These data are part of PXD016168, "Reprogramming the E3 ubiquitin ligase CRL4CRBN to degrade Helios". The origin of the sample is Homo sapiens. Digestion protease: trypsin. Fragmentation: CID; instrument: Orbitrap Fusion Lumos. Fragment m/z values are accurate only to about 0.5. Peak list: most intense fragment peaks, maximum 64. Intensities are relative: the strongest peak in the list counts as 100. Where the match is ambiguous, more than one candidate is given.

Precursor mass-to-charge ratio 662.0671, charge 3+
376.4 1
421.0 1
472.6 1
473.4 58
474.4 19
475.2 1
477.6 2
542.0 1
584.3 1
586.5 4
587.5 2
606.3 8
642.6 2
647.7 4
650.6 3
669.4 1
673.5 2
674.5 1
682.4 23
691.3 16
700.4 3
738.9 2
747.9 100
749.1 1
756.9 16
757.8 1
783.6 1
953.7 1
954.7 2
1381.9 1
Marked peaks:
- y_1, 376.4
- y_2, 473.4
- y_3, 586.5
- y_4, 673.5
- b_6, 783.6
- b_8, 953.7
- b_8^2+, 477.6
- b_10^2+, 606.3
- b_13^2+, 756.9
- b_11-H2O^2+, 647.7
- b_13-H2O^2+, 747.9
- b_12-H2O^2+ or b_12-NH3^2+, 691.3
- y_2 isotope, 474.4
- y_3 isotope, 587.5
Sequence: [TMT6plex]-LAAVAQGLQETSIPK[TMT6plex] (very strong)
Modified residues: a TMT 6/10/11-plex tag on the N-terminus and a TMT 6/10/11-plex tag on K15
Chemical formula: C83[13C]8H156N20[15N]2O26
Calculated monoisotopic mass: 1983.1770 Da
Precursor mass error: +1.2 ppm
Order taken from the database: L1-Q6, G7-L8, Q9-E10